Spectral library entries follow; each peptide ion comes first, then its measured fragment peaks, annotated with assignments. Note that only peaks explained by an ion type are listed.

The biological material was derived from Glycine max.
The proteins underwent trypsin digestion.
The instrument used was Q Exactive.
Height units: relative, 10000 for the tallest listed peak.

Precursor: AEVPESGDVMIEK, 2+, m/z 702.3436
* 1104.520, 1519 <y10>
* 1007.463, 399 <y9>
* 878.435, 2196 <y8>
* 619.348, 389 <y5>
* 585.254, 414 <int. PESGDV>
* 552.765, 978 <y10++>
* 520.284, 322 <y4>
* 486.183, 1735 <int. PESGD>
* 431.208, 243 <y8-NH3++>
* 389.239, 537 <y3>
* 314.134, 544 <int. PES>
* 300.155, 505 <b3>
* 276.156, 1167 <y2>
* 272.124, 335 <int. GDV>
* 258.145, 1702 <y2-H2O>
* 201.087, 10000 <b2>
* 173.092, 4167 <a2>
* 147.113, 3550 <y1>
* 130.087, 3003 <y1-NH3>
* 129.103, 6255 <y1-H2O>
* 104.054, 371 <imm M>
* 102.056, 1509 <imm E>
* 101.108, 345 <imm K>
P(correct): 99%

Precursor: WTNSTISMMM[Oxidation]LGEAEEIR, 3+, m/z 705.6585
* 1461.701, 320 <y13-CH4SO>
* 1348.619, 401 <y12-CH4SO>
* 1261.597, 337 <y11-CH4SO>
* 1130.545, 1107 <y10-CH4SO>
* 1063.502, 507 <y9>
* 999.508, 2206 <y9-CH4SO>
* 916.473, 4939 <y8>
* 903.398, 465 <b8-H2O>
* 803.389, 10000 <y7>
* 785.373, 471 <y7-H2O>
* 754.346, 262 <y13-H2O++>
* 746.366, 2430 <y6>
* 617.326, 3586 <y5>
* 572.244, 391 <b5-H2O>
* 546.290, 1223 <y4>
* 417.246, 1863 <y3>
* 387.152, 267 <int. GEAE>
* 384.168, 295 <b3-H2O>
* 350.121, 311 <int. SMM>
* 330.129, 497 <int. EAE>
* 303.131, 314 <int. TNS>
* 288.204, 4683 <y2>
* 288.135, 529 <b2>
* 285.119, 897 <int. TNS-H2O>
* 279.084, 1247 <int. MM[Oxidation]>
* 271.175, 878 <y2-NH3>
* 261.128, 291 <int. M[Oxidation]L>
* 260.138, 287 <a2>
* 259.092, 239 <int. EE>
* 258.108, 532 <int. GEA>
* 241.081, 234 <int. EE-H2O>
* 233.132, 1089 <int. M[Oxidation]L-CO>
* 219.080, 526 <int. SM>
* 216.098, 1069 <int. TN>
* 215.139, 301 <int. TI>
* 202.083, 372 <int. NS>
* 201.123, 170 <int. IS>
* 201.087, 857 <int. EA>
* 197.128, 352 <int. TI-H2O>
* 191.085, 476 <int. SM-CO>
* 187.145, 316 <int. TI-CO>
* 187.072, 767 <int. GE>
* 175.119, 2815 <y1>
* 171.113, 327 <int. LG>
* 159.092, 2898 <imm W>
* 158.093, 452 <y1-NH3>
P(correct): 90%

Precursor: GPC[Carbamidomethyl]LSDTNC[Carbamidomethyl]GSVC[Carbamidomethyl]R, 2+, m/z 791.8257
* 1428.566, 2133 <y12>
* 1268.528, 3823 <y11>
* 1155.452, 9155 <y10>
* 1137.445, 719 <y10-H2O>
* 1068.424, 3555 <y9>
* 953.392, 5454 <y8>
* 852.347, 1903 <y7>
* 738.304, 2004 <y6>
* 721.280, 434 <y6-NH3>
* 578.272, 1835 <y5>
* 521.251, 464 <y4>
* 434.222, 544 <y3>
* 335.151, 1295 <y2>
* 318.124, 758 <y2-NH3>
* 315.113, 10000 <b3>
* 297.102, 460 <b3-H2O>
* 287.117, 1277 <a3>
* 258.091, 736 <int. PC[Carbamidomethyl]>
* 230.096, 646 <int. PC[Carbamidomethyl]-CO>
* 217.082, 493 <int. DT>
* 201.124, 451 <int. LS>
* 175.119, 2292 <y1>
* 155.082, 4299 <b2>
* 133.043, 6440 <imm C(cam)>
* 127.087, 4978 <a2>
* 112.087, 266 <imm R-NH3>
P(correct): 99%